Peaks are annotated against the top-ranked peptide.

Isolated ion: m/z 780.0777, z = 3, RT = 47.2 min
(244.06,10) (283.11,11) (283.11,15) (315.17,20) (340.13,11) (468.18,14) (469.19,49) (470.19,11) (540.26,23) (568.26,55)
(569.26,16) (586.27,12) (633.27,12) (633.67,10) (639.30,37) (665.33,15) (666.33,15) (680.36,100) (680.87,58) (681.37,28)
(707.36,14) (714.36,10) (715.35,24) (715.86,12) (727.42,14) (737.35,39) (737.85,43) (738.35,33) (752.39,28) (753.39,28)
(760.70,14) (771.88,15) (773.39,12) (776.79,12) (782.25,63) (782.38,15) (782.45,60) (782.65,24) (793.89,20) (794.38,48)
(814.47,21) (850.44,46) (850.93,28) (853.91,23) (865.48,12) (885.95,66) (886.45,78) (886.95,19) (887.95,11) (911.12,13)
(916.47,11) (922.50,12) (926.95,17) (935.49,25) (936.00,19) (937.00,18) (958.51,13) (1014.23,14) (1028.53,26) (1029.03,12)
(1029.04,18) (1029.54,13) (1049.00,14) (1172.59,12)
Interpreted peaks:
ion	m/z
b3	283.11
b4	469.19
b4 isotope	470.19
b5	568.26
b5 isotope	569.26
b6	639.30
y6	665.33
y15^2+	737.85
b7	752.39
y16^2+	794.38
y17^2+	850.44
b8	865.48
y18^2+	886.45
b9	922.50
y19^2+	935.49
y9	958.51
y20^2+	1028.53
Ranking:
#1 PGQWVAILGAC(+57.02)GGLGHVGVQYAK | probable
Modified residues: carbamidomethylation on C11 | Molecular formula: C106H164N30O28S | Precursor error: +2.6 ppm | Explained intensity: 33% | Cleavages seen: 9 of 22 | Order not shown by the fragments: P1-Q3, A10-L14, G15-V17, G18-K23

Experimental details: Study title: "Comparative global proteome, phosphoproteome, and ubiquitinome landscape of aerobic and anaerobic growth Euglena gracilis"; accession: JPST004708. The origin of the sample is Euglena gracilis. Recorded for this sample: strain: NIES-48; material: cells; treatment: anaerobic (sealed, dark, no shaking, 2 days); medium: nitrogen-free modified Cramer-Myers medium pH 3.5; extract: K-epsilon-GG ubiquitin remnant peptide enrichment; method: timsTOF HT, 60 min gradient, DDA. Digestion was done with trypsin. Fragment tolerance: 0.5 m/z.